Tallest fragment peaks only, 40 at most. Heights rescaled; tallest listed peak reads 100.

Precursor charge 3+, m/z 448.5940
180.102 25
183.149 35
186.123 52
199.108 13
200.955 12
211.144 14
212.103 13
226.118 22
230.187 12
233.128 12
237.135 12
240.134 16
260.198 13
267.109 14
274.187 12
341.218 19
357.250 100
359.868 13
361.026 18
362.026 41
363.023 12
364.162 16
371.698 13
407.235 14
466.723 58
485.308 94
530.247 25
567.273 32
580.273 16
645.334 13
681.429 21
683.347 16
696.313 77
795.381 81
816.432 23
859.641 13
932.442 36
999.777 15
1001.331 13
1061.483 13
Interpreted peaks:
260.198,y2 +LK
357.250,y3 +P
485.308,y5 +GA
681.429,y7 +PV
341.218,y7 2+
240.134,b2-H2O
645.334,b5-H2O
371.698,b6-H2O 2+
226.118,int GAP
Peptide candidates:
#1 EKYKNPVGAPLK (0.90)
Modifications: none
Chemical formula: C62H102N16O17
Precursor mass error: -0.5 ppm
Matched intensity: 29%
Cleavages seen: 4 of 11
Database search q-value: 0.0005
Protein's organism: Chlorobaculum tepidum
Precursor neutral mass: 1342.760 Da
Residues whose order the peaks leave open: E1-N5, P6-V7, G8-A9, L11-K12
Likely interfering peptide: GKPEHVENFMR, 3+, precursor 448.56. Ions: b2 186.123, y4 567.273, y5 696.313, y6 795.381, y7 932.442, y8 1061.483

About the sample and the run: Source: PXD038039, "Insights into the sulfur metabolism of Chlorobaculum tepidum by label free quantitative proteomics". The sample material stems from Chlorobaculum tepidum TLS. The sample: material: whole cell lysate; time: 20 hours post incubation. The digest was prepared with trypsin. Fragmentation type: HCD.